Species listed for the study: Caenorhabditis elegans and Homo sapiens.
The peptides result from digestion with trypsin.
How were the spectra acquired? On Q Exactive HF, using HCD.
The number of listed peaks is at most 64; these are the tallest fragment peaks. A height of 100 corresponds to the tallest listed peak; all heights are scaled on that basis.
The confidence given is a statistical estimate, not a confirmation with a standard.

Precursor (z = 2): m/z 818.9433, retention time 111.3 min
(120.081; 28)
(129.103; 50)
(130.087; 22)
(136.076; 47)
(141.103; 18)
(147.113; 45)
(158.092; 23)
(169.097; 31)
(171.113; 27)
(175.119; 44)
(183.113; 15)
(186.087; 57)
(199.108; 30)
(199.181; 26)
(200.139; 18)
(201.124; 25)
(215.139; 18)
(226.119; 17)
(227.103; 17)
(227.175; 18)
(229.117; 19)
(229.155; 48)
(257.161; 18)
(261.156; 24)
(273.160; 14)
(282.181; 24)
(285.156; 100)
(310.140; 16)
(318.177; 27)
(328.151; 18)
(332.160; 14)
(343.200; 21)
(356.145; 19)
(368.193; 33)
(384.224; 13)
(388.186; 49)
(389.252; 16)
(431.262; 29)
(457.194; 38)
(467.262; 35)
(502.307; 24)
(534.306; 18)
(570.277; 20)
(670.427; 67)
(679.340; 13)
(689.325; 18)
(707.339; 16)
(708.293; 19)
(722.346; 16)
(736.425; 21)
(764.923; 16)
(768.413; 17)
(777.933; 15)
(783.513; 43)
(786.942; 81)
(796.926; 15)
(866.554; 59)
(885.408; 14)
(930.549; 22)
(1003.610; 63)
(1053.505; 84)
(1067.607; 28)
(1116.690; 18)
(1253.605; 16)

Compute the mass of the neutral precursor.
It comes to 1635.872 Da, via (m/z − 1.00728) × 2.

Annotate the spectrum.
158.09 = y1-NH3, 171.11 = a2, 175.12 = y1, 199.11 = b2, 282.18 = LPA internal, 310.14 = b3-H2O, 328.15 = b3, 356.15 = PEE internal, 389.25 = y3, 457.19 = b4, 502.31 = y9-CH4SO^2+, 534.31 = y9^2+, 570.28 = b5, 670.43 = y6, 679.34 = a6, 689.33 = b6-H2O, 707.34 = b6, 768.41 = y13^2+, 783.51 = y7, 786.94 = precursor-CH4SO^2+, 866.55 = y8-CH4SO, 930.55 = y8, 1003.61 = y9-CH4SO, 1067.61 = y9, 1116.69 = y10-CH4SO

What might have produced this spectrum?
1. TPEELHM(ox)LPAITLR, probability 99%
Likely also present: NAVVTVPAYFNDAQK/2 at m/z 818.92, with 147.11 = y1, 186.09 = b2, 285.16 = b3, 384.22 = b4, 722.35 = y6, 885.41 = y7, 1053.51 = y9